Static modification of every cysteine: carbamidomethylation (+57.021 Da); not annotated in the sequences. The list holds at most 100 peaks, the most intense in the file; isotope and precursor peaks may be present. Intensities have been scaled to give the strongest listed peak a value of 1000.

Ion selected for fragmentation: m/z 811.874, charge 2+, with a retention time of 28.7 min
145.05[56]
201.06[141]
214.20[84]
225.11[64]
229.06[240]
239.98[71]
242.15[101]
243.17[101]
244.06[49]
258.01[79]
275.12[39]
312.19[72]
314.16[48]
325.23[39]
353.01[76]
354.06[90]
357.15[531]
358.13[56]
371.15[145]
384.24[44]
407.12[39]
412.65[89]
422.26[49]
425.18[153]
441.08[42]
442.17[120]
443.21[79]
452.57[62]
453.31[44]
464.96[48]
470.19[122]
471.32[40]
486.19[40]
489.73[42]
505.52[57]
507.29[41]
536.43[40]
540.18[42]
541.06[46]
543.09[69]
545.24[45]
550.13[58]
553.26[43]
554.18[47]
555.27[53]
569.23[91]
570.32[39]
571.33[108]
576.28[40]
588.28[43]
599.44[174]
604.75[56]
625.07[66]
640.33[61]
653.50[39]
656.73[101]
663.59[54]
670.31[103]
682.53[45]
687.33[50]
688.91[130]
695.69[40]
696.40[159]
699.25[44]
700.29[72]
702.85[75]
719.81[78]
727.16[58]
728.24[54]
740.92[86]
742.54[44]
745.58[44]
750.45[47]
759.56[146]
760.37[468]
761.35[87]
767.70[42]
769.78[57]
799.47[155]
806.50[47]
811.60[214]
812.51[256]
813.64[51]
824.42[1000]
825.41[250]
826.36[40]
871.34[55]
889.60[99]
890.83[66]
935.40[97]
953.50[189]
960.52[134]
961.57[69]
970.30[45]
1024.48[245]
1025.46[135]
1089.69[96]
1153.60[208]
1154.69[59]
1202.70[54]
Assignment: VEQLEAEPSAM(+15.99)M(+15.99)QK
Conf.: 99%
Other candidates: none
Modified residues: oxidation on M11 and oxidation on M12
Formula: C66H111N17O26S2
Monoisotopic mass: 1621.7328 Da
Share of listed intensity explained: 44%
Backbone bonds with an ion: 10 of 13
Taxon: Methylorubrum extorquens
Annotation:
y2+: 275.12
y3+: 422.26
y4+: 569.23
y5+: 640.33
y7+: 824.42
y7++: 412.65
y8+: 953.50
y9+: 1024.48
y10+: 1153.60
b2+: 229.06
b3+: 357.15
b4+: 470.19
b5+: 599.44
b6+: 670.31
b7+: 799.47
y8-H2O+: 935.40
b4-NH3+: 453.31
b6-NH3+: 653.50
a2+: 201.06
a4+: 442.17
a5+: 571.33
b3+ M+1: 358.13
b4+ M+1: 471.32
y4+ M+1: 570.32
y7+ M+1: 825.41
y9+ M+1: 1025.46
y10+ M+1: 1154.69

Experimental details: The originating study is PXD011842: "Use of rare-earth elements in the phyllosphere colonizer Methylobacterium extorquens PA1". The biological material was derived from Methylorubrum extorquens PA1. The sample: strain: PA1; material: bacterial cells; setting: in planta (Arabidopsis thaliana phyllosphere). Digest: trypsin. Note that the data were acquired on Orbitrap Fusion with HCD fragmentation. Fragment m/z values are accurate only to about 0.5.